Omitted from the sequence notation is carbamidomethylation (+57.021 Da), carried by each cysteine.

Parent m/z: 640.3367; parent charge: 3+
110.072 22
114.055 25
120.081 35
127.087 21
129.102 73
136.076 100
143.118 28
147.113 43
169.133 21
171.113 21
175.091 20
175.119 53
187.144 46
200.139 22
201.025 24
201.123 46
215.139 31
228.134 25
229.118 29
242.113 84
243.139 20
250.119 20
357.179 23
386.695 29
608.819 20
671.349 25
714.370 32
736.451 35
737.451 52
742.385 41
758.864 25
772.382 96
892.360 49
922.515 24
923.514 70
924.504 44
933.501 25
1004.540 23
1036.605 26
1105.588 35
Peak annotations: 175.119 y_1; 201.123 a_2; 1105.588 y_10; 229.118 b_2; 933.501 y_8; 1004.540 y_9; 357.179 b_3; 608.819 y_11-NH3++
Putative IDs:
- VEQVMVQTADSVLDTKR - strong
PTMs: none | Chemical formula: C80H139N23O29S | Theoretical neutral mass: 1917.9830 Da | Error: +2.8 ppm | Share of listed intensity explained: 17% | Backbone bonds with an ion: 6 of 16 | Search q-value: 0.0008 | Protein match: Paramyosin (GEV33_012666, A0A8J6L7Z8) | Taxon: Tenebrio molitor | Measured neutral mass: 1917.988 Da

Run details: Sample from Tenebrio molitor. Recorded for this sample: material: ovary; time: 1 days post-eclosion. The protease used was trypsin. Fragmentation was carried out by HCD, with Q Exactive HF as the instrument.